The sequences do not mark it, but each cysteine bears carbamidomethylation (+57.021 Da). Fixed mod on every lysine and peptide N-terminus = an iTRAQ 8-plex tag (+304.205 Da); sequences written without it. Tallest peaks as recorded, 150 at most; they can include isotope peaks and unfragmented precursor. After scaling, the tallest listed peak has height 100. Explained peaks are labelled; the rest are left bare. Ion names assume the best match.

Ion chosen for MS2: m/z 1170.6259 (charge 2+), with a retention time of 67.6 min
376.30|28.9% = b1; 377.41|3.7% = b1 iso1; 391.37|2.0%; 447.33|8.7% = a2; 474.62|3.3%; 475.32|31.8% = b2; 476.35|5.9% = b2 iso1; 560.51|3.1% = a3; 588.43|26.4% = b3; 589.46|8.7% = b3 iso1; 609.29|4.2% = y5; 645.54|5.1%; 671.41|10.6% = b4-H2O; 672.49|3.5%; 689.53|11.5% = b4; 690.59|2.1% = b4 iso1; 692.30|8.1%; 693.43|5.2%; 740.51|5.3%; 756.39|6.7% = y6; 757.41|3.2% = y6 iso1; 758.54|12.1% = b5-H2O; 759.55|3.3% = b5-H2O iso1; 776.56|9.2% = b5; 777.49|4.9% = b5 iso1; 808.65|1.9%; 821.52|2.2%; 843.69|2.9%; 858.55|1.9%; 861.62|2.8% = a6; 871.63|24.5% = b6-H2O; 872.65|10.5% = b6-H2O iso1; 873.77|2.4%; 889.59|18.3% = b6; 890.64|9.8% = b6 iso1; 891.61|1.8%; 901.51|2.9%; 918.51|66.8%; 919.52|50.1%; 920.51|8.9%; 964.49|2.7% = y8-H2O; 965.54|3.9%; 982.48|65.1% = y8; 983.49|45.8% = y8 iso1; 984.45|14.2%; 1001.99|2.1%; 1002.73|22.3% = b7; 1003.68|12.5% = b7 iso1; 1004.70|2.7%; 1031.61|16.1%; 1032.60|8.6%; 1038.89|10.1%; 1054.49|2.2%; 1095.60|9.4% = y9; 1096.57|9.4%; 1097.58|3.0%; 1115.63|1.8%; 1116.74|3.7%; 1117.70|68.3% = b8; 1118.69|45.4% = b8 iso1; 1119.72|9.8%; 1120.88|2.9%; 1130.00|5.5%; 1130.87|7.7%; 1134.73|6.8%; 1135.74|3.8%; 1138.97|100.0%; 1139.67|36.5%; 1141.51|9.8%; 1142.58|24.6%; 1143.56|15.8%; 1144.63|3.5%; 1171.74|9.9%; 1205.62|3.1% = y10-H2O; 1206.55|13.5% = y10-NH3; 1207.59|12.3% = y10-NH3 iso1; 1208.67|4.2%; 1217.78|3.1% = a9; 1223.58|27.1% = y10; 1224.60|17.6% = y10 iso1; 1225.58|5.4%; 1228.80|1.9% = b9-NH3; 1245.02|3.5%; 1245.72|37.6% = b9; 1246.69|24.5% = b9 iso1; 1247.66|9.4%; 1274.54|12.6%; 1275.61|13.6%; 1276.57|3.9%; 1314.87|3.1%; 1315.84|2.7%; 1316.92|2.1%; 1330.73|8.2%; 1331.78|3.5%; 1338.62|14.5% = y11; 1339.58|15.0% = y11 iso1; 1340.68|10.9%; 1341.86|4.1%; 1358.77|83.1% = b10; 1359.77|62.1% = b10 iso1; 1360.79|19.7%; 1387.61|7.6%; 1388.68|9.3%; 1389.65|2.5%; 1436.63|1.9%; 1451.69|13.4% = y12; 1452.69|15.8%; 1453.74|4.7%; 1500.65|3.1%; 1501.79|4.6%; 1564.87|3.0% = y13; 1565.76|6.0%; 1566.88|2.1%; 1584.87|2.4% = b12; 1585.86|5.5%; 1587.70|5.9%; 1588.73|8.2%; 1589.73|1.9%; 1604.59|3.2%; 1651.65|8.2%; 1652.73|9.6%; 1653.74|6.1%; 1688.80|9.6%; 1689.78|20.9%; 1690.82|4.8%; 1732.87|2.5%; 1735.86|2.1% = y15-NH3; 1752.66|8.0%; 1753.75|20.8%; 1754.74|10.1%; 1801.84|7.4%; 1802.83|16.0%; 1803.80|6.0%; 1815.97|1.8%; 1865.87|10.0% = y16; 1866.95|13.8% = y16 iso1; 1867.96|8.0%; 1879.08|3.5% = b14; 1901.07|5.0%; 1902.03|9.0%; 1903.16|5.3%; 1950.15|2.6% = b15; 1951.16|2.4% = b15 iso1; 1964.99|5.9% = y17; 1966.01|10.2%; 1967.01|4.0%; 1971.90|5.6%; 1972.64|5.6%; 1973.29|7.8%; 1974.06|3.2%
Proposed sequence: AVITSLLDQIPEM(ox)FADTR 99%
Error: +1.0 ppm
Share of listed intensity explained: 51%
Bond coverage: 14 of 17
From protein: SEC24 homolog C, COPII coat complex component (Sec24c, A0A0G2K626)
Measured neutral mass: 2339.237 Da

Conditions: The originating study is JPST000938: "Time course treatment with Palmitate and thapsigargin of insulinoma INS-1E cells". Sample organism: Rattus rattus. Recorded for this sample: material: INS-1E insulinoma cells; strain: INS-1E. Digested with trypsin. Acquisition: CID on LTQ Orbitrap Velos. The fragment scans are low resolution (about ±0.5 m/z).